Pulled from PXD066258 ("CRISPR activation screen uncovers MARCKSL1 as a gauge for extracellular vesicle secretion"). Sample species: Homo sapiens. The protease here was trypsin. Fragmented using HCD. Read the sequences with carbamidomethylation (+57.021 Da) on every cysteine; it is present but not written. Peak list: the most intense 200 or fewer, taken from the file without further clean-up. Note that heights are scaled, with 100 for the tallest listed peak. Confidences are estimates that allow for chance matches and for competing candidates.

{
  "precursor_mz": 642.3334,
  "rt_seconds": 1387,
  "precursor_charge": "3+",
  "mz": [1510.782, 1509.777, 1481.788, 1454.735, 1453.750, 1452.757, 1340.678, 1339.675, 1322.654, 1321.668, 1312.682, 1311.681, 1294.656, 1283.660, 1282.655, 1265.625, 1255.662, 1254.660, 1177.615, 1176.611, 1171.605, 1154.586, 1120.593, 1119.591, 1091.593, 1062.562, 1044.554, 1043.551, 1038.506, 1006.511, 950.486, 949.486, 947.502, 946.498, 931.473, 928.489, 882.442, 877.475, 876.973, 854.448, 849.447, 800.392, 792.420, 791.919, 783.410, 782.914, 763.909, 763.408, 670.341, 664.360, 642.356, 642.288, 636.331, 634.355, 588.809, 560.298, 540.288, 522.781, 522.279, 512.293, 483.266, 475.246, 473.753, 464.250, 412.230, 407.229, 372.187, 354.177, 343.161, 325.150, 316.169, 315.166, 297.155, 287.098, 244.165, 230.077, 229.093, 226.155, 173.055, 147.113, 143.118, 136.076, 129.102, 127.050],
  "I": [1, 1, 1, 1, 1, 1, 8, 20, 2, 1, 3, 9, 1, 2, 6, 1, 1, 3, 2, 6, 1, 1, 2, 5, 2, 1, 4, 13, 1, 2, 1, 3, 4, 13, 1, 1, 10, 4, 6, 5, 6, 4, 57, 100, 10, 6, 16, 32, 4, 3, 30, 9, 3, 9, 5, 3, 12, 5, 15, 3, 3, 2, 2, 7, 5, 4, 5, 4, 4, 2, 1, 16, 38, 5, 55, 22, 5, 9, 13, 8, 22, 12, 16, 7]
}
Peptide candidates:
- GDGIGPTRQPPSQGLGYPK, confident, 99%
Modified residues: none
Theoretical neutral mass: 1923.9803 Da
Matched intensity: 67%
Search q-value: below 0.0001
Species: Homo sapiens
Observed mass: 1923.978 Da
Order taken from the database: G1-D2, P6-T7, S12-Q13, G14-L15
Fragment annotation: 791.919 [y15 2+], 792.420 [y15 2+ isotope], 244.165 [y2], 763.408 [y14 2+], 230.077 [b3], 315.166 [a4], 129.102 [y1-H2O], 763.909 [y14 2+ isotope], 522.279 [y10 2+], 1043.551 [y10], 946.498 [y9], 173.055 [b2], 136.076 [imm Y], 783.410 [y15-NH3 2+], 882.442 [b9], 226.155 [y2-H2O], 634.355 [y6], 147.113 [y1], 464.250 [y4], 876.973 [y17 2+], 782.914 [y15-H2O 2+], 849.447 [y8], 854.448 [a9], 412.230 [internal-GPTR], 522.781 [y10 2+ isotope], 343.161 [b4], 1044.554 [y10 isotope], 947.502 [y9 isotope], 407.229 [y3], 877.475 [y17 2+ isotope], 664.360 [y12 2+], 636.331 [parent-H2O 3+], 483.266 [internal-PTRQ], 325.150 [b4-H2O], 473.753 [y9 2+], 1154.586 [y11-NH3], 316.169 [a4 isotope], 1171.605 [y11], 928.489 [y9-H2O]